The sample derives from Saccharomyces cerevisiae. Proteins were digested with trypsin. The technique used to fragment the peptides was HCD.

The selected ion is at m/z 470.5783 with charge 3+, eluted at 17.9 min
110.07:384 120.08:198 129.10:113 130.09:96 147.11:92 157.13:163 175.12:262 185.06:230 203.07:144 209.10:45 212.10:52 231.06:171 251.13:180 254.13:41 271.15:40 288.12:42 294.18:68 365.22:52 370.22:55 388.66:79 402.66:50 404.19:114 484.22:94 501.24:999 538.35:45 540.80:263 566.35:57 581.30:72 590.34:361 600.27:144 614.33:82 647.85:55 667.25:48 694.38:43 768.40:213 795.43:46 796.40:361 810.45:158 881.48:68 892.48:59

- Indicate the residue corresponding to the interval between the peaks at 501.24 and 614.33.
  The residue mass of leucine or isoleucine (L/I) is 113.08, which matches the gap of 113.09.

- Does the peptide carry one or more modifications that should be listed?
  No.

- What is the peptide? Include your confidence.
  DDVNRPVIPNDR
Confidence in the match: high, 99%

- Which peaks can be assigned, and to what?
  y1 at 175.12, a2 at 203.07, PN internal at 212.10, b2 at 231.06, y4++ at 251.13, NR internal at 271.15, VNR internal at 370.22, y3 at 404.19, y4-NH3 at 484.22, y4 at 501.24, y9++ at 540.80, y10++ at 590.34, b5 at 600.27, y5 at 614.33, y11++ at 647.85, a7 at 768.40, b7 at 796.40, y7 at 810.45

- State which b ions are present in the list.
  b2, b5 and b7.

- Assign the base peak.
  m/z 501.24 is due to y4, that is, the last 4 residues (PNDR), charge 1+.

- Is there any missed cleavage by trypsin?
  Missed cleavages: none.

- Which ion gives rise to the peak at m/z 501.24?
  m/z 501.24: y4, the last 4 residues (PNDR), charge 1+.